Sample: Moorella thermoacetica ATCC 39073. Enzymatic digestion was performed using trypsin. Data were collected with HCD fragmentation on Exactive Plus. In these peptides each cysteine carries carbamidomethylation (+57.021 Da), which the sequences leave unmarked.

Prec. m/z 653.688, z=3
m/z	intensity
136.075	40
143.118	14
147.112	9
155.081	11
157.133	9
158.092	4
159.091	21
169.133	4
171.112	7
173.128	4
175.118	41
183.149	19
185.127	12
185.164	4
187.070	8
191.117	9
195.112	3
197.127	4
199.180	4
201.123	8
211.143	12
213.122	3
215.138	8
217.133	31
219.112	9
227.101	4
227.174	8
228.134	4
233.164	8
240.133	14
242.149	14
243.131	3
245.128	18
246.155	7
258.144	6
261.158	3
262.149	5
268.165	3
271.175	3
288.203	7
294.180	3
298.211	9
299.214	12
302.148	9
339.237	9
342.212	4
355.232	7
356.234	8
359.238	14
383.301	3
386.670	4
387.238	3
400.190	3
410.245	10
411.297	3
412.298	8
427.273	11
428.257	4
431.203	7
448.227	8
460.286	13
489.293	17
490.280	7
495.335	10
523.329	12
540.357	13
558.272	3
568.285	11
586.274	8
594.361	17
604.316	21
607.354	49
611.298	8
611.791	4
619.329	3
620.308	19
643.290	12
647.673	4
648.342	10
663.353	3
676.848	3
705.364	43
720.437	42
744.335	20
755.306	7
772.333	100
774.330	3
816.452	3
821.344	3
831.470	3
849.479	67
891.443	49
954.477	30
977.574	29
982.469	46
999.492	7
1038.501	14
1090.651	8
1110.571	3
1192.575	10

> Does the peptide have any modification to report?
No, there is none to report.

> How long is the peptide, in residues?
16 amino acid residues.

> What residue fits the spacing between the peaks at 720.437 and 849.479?
The residue matching the gap of 129.042 is glutamate (E), residue mass 129.043.

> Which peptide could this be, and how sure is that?
1) RENWGEPLKEIFTALR, high

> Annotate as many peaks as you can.
- 157.133: internal AL-CO
- 158.092: y1-NH3
- 159.091: immonium W
- 175.118: y1
- 183.149: internal PL-CO
- 185.127: internal AL
- 187.070: internal GE
- 211.143: internal PL
- 215.138: internal EI-CO
- 227.101: internal EP
- 233.164: internal IF-CO
- 240.133: internal KE-H2O
- 243.131: internal EI
- 258.144: internal KE
- 261.158: internal IF
- 271.175: y2-NH3
- 288.203: y2
- 339.237: internal PLK
- 342.212: y3-NH3
- 359.238: y3
- 386.670: b6^2
- 400.190: b3
- 460.286: y4
- 489.293: y8^2
- 558.272: a4
- 586.274: b4
- 594.361: y10^2
- 607.354: y5
- 611.298: b10-H2O^2
- 611.791: b10-NH3^2
- 620.308: b10^2
- 643.290: b5
- 647.673: precursor-H2O^3
- 676.848: b11^2
- 720.437: y6
- 744.335: a6
- 755.306: b6-NH3
- 772.333: b6
- 831.470: y7-H2O
- 849.479: y7
- 954.477: a8
- 977.574: y8
- 982.469: b8
- 1090.651: y9
- 1110.571: b9

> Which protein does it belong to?
UDP-N-acetylglucosamine 2-epimerase (non-hydrolyzing) (Moth_2387, Q2RFX0), residues 214 to 229; number of other genes with the same peptide: 1.